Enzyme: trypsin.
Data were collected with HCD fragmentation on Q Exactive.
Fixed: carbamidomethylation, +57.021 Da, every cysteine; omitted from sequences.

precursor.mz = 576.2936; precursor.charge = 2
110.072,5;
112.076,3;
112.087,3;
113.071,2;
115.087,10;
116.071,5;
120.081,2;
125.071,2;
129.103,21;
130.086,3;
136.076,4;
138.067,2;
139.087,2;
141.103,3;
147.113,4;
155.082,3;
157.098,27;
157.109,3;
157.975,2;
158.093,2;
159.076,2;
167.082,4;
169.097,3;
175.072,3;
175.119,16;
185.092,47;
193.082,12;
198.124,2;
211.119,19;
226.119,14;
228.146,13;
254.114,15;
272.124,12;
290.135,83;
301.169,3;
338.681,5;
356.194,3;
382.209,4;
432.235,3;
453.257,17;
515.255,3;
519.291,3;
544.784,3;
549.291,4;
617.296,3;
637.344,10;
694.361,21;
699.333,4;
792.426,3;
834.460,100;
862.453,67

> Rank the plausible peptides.
ARPQPSGPAPSS (99%)

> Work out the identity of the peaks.
| m/z | ion |
|---|---|
| 193.082 | y2 |
| 290.135 | y3 |
| 699.333 | y8 |
| 228.146 | b2 |
| 453.257 | b4 |
| 637.344 | b6 |
| 694.361 | b7 |
| 862.453 | b9 |
| 175.072 | y2-H2O |
| 272.124 | y3-H2O |
| 211.119 | b2-NH3 |
| 338.681 | b7-H2O 2+ |
| 834.460 | a9 |
| 141.103 | internal PA-CO |
| 155.082 | internal GP |
| 157.098 | internal PS-CO |
| 167.082 | internal PS-H2O |
| 169.097 | internal PA |
| 185.092 | internal PS |
| 198.124 | internal PQ-CO |
| 226.119 | internal PQ |
| 112.087 | immonium R-NH3 |